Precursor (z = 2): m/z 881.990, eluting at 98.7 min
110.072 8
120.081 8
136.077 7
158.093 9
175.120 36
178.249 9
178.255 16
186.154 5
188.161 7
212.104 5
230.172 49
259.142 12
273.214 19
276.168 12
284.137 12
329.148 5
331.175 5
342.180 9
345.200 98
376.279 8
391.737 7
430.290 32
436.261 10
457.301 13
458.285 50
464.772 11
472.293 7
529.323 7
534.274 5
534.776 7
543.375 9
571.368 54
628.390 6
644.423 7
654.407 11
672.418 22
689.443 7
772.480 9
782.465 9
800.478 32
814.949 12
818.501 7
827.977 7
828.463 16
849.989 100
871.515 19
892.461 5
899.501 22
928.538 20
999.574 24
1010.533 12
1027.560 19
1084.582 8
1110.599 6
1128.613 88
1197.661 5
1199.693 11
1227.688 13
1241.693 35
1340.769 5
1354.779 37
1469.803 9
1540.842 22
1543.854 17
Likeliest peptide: [TMT6plex]-DILTQAGAEVLM[Oxidation]TR
Certainty: 99%
Monoisotopic mass: 1761.9498 Da | Share of listed intensity explained: 76% | Bonds covered: 13 of 13 | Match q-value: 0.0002 | Organism: Desulfitobacterium hafniense | Precursor neutral mass: 1761.965 Da
Annotated peaks:
110.072 8 ?
120.081 8 ?
136.077 7 ?
158.093 9 y1-NH3
175.120 36 y1
178.249 9 ?
178.255 16 ?
186.154 5 ?
188.161 7 ?
212.104 5 ?
230.172 49 intact tag
259.142 12 y2-NH3
273.214 19 ?
276.168 12 y2
284.137 12 ?
329.148 5 int AGAE
331.175 5 ?
342.180 9 ?
345.200 98 b1
376.279 8 ?
391.737 7 ?
430.290 32 a2
436.261 10 ?
457.301 13 ?
458.285 50 b2
464.772 11 ?
472.293 7 y4-CH4SO
529.323 7 ?
534.274 5 ?
534.776 7 ?
543.375 9 a3
571.368 54 b3
628.390 6 ?
644.423 7 a4
654.407 11 b4-H2O
672.418 22 b4
689.443 7 ?
772.480 9 a5
782.465 9 b5-H2O
800.478 32 b5
814.949 12 ?
818.501 7 ?
827.977 7 ?
828.463 16 y8-CH4SO
849.989 100 precursor-CH4SO(2+)
871.515 19 b6
892.461 5 y8
899.501 22 y9-CH4SO
928.538 20 b7
999.574 24 b8
1010.533 12 ?
1027.560 19 y10-CH4SO
1084.582 8 ?
1110.599 6 b9-H2O
1128.613 88 b9
1197.661 5 ?
1199.693 11 a10
1227.688 13 b10
1241.693 35 y12-CH4SO
1340.769 5 b11
1354.779 37 y13-CH4SO
1469.803 9 b12-H2O
1540.842 22 ?
1543.854 17 ?

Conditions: The sample originates from Desulfitobacterium hafniense DCB-2. Experimental condition: strain: DCB-2; material: cells; extract: OFF-Gel peptide fraction; fraction: 01. Enzymatic digestion was performed using trypsin. Tandem mass spectra were obtained on Orbitrap Fusion Lumos by means of HCD fragmentation.